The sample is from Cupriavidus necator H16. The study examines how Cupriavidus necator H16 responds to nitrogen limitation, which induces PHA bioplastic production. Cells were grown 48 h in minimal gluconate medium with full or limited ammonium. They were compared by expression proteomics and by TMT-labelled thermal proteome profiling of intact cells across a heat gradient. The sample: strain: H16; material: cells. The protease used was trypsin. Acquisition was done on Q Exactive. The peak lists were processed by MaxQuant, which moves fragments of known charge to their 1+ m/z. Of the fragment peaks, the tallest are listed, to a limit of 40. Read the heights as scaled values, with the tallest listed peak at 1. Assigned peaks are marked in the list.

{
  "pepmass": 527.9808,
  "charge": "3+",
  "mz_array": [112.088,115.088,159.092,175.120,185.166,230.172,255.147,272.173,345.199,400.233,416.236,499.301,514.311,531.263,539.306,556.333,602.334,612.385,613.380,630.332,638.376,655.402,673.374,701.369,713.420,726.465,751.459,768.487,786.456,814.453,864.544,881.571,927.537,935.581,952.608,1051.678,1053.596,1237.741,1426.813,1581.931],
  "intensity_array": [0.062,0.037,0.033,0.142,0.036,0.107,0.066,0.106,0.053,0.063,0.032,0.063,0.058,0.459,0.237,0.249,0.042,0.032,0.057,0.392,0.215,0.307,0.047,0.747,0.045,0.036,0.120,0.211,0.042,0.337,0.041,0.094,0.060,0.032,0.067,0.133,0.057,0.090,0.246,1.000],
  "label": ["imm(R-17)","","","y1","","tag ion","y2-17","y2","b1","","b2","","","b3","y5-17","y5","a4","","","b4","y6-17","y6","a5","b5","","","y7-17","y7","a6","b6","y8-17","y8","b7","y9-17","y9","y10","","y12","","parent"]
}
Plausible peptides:
* [TMT6plex]-DADVALLVGARPR	confident, 99%
Modified residues: a TMT 6/10/11-plex tag on the N-terminus; Mass error: +0.3 ppm; Matched intensity: 88%; Cleavages seen: 10 of 12; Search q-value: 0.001; Organism: Cupriavidus necator